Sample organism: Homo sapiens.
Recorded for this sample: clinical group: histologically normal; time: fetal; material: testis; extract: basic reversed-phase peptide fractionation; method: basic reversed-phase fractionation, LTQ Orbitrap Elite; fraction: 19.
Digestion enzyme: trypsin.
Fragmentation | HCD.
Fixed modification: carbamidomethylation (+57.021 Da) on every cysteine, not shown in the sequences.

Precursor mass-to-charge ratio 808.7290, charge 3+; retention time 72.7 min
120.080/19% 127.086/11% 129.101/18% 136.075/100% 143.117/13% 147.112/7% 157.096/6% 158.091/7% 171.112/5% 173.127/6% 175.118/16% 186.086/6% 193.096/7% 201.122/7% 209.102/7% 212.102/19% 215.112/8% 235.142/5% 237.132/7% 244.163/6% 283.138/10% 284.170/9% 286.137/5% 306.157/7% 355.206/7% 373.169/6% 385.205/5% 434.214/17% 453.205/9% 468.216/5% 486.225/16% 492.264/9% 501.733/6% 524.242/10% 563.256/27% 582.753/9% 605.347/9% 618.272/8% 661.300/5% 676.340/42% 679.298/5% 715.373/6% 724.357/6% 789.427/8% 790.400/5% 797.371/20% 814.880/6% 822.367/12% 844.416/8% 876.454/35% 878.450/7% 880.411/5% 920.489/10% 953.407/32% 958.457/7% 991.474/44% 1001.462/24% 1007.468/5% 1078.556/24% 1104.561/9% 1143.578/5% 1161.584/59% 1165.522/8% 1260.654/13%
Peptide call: [+43.0058]-NEKAPVDFGYVGIDSILEQMR 90%
Mods: carbamylation on the N-terminus
Calculated mass: 2423.1791 Da
Precursor mass error: -5.7 ppm
Bond coverage: 14 of 20
Organism: Homo sapiens
Residues whose order the peaks leave open: N1-A4, P5-D7, F8-G9
Assigned peaks: 136.075 -> immonium Y | 1161.584 -> y(10) | 991.474 -> y(8) | 676.340 -> y(5) | 876.454 -> y(7) | 563.256 -> y(4) | 1001.462 -> b(9) | 797.371 -> b(7) | 120.080 -> immonium F | 129.101 -> internal VG-CO | 434.214 -> y(3) | 486.225 -> b(4) | 175.118 -> y(1) | 1260.654 -> y(11) | 143.117 -> internal GI-CO | 283.138 -> b(5)-H2O++ | 1104.561 -> y(9) | 789.427 -> y(6) | 306.157 -> y(2) | 201.122 -> internal SI | 158.091 -> y(1)-NH3 | 173.127 -> internal SI-CO | 157.096 -> internal VG | 373.169 -> internal GIDS | 468.216 -> b(4)-H2O | 171.112 -> internal GI | 286.137 -> internal GID | 385.205 -> internal VGID | 1143.578 -> y(10)-H2O